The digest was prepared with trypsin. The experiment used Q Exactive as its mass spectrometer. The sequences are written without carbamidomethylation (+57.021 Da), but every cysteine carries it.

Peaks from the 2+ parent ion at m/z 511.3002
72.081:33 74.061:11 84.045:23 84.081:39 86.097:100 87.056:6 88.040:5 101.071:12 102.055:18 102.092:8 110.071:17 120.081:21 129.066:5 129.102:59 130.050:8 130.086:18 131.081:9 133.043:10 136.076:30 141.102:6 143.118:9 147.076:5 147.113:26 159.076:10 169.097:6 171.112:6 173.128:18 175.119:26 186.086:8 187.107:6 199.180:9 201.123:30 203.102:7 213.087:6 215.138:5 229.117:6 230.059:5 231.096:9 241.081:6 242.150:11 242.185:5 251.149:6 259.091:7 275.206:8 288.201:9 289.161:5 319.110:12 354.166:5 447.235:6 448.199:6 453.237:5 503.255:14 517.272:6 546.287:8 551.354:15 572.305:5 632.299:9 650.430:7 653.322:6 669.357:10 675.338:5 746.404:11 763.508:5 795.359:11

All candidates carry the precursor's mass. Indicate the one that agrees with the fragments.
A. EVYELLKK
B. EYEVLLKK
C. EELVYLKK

C, peptide EELVYLKK.

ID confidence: high, 99%
Assigned peaks: 147.113 [y1]; 275.206 [y2]; 551.354 [y4]; 650.430 [y5]; 763.508 [y6]; 259.091 [b2]; 129.102 [y1-18]; 130.086 [y1-17]; 241.081 [b2-18]; 354.166 [b3-18]; 453.237 [b4-18]; 102.055 [a1]; 231.096 [a2]; 72.081 [imm(V)]; 84.045 [imm(E-18)]; 84.081 [imm(K-17)]; 86.097 [imm(L/I)]; 136.076 [imm(Y)]